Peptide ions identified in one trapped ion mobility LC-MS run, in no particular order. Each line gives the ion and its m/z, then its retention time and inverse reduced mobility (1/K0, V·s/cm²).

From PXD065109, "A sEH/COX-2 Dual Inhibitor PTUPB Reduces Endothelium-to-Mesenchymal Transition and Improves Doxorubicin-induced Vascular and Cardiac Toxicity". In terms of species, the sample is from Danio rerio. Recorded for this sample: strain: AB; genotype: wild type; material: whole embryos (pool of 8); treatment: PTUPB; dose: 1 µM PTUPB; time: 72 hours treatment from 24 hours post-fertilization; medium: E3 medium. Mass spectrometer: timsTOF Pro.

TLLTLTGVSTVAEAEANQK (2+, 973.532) RT 66.6 min; 1/K0 = 1.279
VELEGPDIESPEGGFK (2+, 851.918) RT 56.3 min; 1/K0 = 1.016
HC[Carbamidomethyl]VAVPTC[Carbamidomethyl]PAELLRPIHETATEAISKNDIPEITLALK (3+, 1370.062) RT 69.5 min; 1/K0 = 1.235
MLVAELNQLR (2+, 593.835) RT 64.7 min; 1/K0 = 0.880
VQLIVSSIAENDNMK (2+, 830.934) RT 61.0 min; 1/K0 = 1.074
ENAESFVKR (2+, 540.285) RT 22.8 min; 1/K0 = 0.842
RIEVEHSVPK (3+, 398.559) RT 22.0 min; 1/K0 = 0.725
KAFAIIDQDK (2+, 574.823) RT 29.9 min; 1/K0 = 0.872
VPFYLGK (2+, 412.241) RT 37.2 min; 1/K0 = 0.759
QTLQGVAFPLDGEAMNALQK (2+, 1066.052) RT 66.8 min; 1/K0 = 1.194
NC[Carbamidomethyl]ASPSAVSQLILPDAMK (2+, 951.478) RT 66.3 min; 1/K0 = 1.119
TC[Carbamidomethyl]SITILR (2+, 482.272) RT 34.5 min; 1/K0 = 0.804
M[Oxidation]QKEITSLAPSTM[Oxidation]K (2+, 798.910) RT 26.2 min; 1/K0 = 1.040
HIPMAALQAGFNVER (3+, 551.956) RT 68.0 min; 1/K0 = 0.852
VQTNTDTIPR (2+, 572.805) RT 23.7 min; 1/K0 = 0.845
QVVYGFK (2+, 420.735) RT 29.7 min; 1/K0 = 0.736
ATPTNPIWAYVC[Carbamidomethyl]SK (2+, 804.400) RT 66.8 min; 1/K0 = 1.014
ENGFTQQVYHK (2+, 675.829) RT 24.7 min; 1/K0 = 0.946
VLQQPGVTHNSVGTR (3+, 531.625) RT 23.8 min; 1/K0 = 0.777
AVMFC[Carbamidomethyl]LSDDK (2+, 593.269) RT 58.7 min; 1/K0 = 0.877
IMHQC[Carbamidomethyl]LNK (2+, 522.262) RT 19.2 min; 1/K0 = 0.818
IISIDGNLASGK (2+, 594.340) RT 56.1 min; 1/K0 = 0.885
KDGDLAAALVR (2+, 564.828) RT 33.0 min; 1/K0 = 0.870
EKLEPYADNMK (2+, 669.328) RT 25.7 min; 1/K0 = 0.939
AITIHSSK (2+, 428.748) RT 18.7 min; 1/K0 = 0.784
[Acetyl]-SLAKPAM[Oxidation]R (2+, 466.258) RT 21.6 min; 1/K0 = 0.806
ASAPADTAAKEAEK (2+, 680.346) RT 19.2 min; 1/K0 = 0.966
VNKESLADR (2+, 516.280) RT 18.1 min; 1/K0 = 0.815
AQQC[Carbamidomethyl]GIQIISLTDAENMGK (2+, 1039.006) RT 61.9 min; 1/K0 = 1.149
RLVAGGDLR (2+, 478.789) RT 23.5 min; 1/K0 = 0.827
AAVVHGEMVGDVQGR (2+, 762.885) RT 59.8 min; 1/K0 = 0.992
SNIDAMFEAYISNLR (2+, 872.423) RT 67.8 min; 1/K0 = 1.069
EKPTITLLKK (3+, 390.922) RT 28.1 min; 1/K0 = 0.699
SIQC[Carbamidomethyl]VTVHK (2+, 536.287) RT 21.7 min; 1/K0 = 0.828
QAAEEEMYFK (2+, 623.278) RT 31.6 min; 1/K0 = 0.885
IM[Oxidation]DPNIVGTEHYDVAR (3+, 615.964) RT 62.1 min; 1/K0 = 0.877
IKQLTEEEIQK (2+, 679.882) RT 25.4 min; 1/K0 = 0.940
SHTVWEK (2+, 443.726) RT 20.5 min; 1/K0 = 0.753
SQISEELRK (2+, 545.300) RT 22.7 min; 1/K0 = 0.842
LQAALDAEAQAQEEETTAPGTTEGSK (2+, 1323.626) RT 44.4 min; 1/K0 = 1.259
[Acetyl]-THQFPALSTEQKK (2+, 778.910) RT 62.8 min; 1/K0 = 1.024
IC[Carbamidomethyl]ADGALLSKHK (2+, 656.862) RT 25.1 min; 1/K0 = 0.995
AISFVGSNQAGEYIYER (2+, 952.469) RT 59.4 min; 1/K0 = 1.112
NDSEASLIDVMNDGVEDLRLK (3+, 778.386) RT 67.8 min; 1/K0 = 0.954
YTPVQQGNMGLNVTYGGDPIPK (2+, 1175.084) RT 57.3 min; 1/K0 = 1.215
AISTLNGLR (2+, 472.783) RT 31.2 min; 1/K0 = 0.791
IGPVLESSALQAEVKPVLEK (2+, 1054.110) RT 67.9 min; 1/K0 = 1.308
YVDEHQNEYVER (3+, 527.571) RT 22.4 min; 1/K0 = 0.757
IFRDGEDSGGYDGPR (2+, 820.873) RT 59.8 min; 1/K0 = 1.026
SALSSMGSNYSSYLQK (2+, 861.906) RT 55.6 min; 1/K0 = 1.038
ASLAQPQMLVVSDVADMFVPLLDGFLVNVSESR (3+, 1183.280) RT 70.0 min; 1/K0 = 1.285
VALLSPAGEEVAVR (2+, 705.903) RT 60.3 min; 1/K0 = 0.987
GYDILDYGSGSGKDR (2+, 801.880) RT 64.3 min; 1/K0 = 1.037
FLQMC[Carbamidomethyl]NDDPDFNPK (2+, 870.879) RT 56.7 min; 1/K0 = 1.054
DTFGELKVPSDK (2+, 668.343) RT 61.8 min; 1/K0 = 0.925
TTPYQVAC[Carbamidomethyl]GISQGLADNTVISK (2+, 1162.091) RT 62.9 min; 1/K0 = 1.209
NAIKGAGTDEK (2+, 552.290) RT 15.6 min; 1/K0 = 0.818
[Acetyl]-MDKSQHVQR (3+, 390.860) RT 18.2 min; 1/K0 = 0.722
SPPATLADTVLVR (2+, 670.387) RT 62.6 min; 1/K0 = 0.946
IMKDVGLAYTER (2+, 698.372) RT 67.7 min; 1/K0 = 0.962
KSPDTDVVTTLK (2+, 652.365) RT 28.0 min; 1/K0 = 0.950
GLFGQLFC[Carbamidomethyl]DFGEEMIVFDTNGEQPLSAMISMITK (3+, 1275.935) RT 69.8 min; 1/K0 = 1.183
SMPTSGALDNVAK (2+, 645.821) RT 48.2 min; 1/K0 = 0.943